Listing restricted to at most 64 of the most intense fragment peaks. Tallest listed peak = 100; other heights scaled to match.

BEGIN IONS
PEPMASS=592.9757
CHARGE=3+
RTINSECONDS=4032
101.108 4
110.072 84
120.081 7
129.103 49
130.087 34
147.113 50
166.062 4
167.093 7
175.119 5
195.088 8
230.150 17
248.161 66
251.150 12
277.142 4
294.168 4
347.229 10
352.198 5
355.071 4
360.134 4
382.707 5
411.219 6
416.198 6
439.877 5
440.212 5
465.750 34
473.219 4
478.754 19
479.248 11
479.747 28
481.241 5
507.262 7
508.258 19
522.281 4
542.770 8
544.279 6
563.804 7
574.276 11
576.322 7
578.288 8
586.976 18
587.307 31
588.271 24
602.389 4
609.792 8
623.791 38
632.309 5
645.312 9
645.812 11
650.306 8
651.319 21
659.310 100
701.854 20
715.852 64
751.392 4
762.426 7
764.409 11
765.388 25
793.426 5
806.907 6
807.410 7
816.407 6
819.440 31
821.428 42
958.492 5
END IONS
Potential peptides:
1. HRVQ(+0.98)ELGHGC(+57.02)AALVTK (0.99)
Calculated monoisotopic mass: 1775.9101 Da
Mass error: -2.7 ppm
Matched intensity: 81%
Backbone bonds with an ion: 13 of 15
Source protein: Talin-1 (TLN1, Q9Y490)
Residues: 1918-1933
Organism: Homo sapiens
Precursor neutral mass: 1775.905 Da
Fragment annotation:
101.108	Imm-K
110.072	Imm-H
129.103	y1-H2O
130.087	y1-NH3
147.113	y1
167.093	int GH-CO
195.088	int GH
230.150	y2-H2O
248.161	y2
277.142	b2-NH3
294.168	b2
347.229	y3
360.134	int GC(+57.02)AA
382.707	b6 2+
411.219	b7 2+
416.198	int C(+57.02)AAL
478.754	y9 2+
479.747	b8 2+
507.262	y10 2+
508.258	b9 2+
522.281	b4
563.804	y11 2+
586.976	prec-H2O 3+
587.307	prec-NH3 3+
588.271	b10 2+
602.389	y6
623.791	b11 2+
650.306	b12-H2O 2+
651.319	b5
659.310	b12 2+
715.852	b13 2+
762.426	y7
764.409	b6
765.388	b14 2+
806.907	b15-H2O 2+
807.410	b15-H2O 2+ isotope
819.440	y8
821.428	b7
958.492	b8

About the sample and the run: Sample organism: Homo sapiens. Conditions of this sample: material: cells; extract: HLA class I bound peptides (immunoprecipitation); fraction: SCX fraction 3. The fragmentation method was HCD.